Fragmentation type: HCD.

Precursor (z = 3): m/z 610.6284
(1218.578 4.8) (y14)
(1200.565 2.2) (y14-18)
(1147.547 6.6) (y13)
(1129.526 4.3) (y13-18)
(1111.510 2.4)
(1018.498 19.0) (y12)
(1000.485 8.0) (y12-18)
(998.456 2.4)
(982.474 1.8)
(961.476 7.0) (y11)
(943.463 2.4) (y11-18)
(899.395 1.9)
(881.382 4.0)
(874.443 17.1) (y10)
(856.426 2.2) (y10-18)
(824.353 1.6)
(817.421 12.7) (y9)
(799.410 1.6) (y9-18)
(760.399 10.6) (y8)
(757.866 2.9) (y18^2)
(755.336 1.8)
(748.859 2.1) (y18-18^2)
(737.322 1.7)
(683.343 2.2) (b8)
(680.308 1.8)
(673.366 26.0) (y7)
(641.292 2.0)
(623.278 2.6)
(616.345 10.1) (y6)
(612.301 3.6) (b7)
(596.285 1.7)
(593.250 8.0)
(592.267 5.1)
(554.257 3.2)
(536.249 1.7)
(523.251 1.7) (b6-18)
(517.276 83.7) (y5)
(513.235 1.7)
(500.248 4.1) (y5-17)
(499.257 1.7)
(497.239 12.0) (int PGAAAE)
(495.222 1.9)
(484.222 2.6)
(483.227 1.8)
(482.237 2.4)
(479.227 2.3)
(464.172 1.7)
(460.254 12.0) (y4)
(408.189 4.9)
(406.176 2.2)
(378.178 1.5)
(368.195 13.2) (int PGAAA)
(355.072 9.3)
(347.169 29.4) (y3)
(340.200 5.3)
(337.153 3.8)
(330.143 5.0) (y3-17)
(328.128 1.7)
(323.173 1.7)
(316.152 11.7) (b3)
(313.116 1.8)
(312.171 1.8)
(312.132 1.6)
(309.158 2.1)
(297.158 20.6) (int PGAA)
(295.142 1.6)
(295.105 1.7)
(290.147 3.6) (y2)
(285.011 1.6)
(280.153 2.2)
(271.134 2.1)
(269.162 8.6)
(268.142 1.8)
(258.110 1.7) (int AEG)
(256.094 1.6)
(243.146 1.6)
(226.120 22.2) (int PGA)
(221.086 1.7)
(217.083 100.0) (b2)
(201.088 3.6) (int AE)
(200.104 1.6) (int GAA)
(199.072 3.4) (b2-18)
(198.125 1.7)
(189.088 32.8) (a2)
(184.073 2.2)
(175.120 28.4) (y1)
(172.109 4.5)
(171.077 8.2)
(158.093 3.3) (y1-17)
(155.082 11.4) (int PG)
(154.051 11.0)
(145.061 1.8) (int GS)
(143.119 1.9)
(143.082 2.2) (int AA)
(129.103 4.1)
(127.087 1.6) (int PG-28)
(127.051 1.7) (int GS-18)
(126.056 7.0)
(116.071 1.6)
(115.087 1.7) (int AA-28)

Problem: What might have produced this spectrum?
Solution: SEVPGAAAEGSGGSGVGIGDR
Confidence in the match: 0.99

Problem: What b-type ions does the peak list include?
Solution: b2, b3, b7 and b8.

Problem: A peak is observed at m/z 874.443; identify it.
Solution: It is y10 at m/z 874.443: the last 10 residues (GGSGVGIGDR), charge 1+.

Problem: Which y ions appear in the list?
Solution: y1, y2, y3, y4, y5, y6, y7, y8, y9, y10, y11, y12, y13, y14 and y18.

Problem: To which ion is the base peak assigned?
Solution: The ion observed at m/z 217.083 is b2. It represents the first 2 residues (SE), charge 1+.